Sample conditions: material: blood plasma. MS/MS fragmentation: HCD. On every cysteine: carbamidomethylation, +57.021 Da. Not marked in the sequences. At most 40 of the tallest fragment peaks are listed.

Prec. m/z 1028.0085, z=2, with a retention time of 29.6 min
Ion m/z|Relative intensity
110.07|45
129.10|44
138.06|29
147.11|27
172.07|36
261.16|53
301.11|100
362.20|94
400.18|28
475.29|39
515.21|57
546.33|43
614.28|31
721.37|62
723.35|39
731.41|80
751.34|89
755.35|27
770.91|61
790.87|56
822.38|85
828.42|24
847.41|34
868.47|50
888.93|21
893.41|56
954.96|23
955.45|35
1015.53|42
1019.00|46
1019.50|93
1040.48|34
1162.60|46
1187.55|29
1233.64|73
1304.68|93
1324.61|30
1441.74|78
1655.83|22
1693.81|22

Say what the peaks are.
y1 +K 147.11; y2 +N 261.16; y3 +T 362.20; y4 +L 475.29; y5 +A 546.33; y7 +GQ 731.41; y8 +H 868.47; y9 +F 1015.53; y10 +F 1162.60; y11 +A 1233.64; y12 +A 1304.68; y13 +H 1441.74; y13^2+ 721.37; y14^2+ +V 770.91; y15 +D 1655.83; y15^2+ 828.42; b2 +GN 172.07; b3 +E 301.11; b4 +V 400.18; b5 +D 515.21; b6 +V 614.28; b7 +H 751.34; b8 +A 822.38; b9 +A 893.41; b10 +F 1040.48; b11 +F 1187.55; b12 +H 1324.61; b14^2+ +GQ 755.35; b15^2+ +A 790.87; b16 +L 1693.81; b16^2+ 847.41; b18^2+ +TN 954.96; y1-H2O 129.10; b17-H2O^2+ 888.93; a7 723.35; p-H2O^2+ 1019.00; p-NH3^2+ 1019.50; imm H 110.07; b18^2+ 13C 955.45

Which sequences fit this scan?
1. GNEVDVHAAFFHGQALTNK (0.99)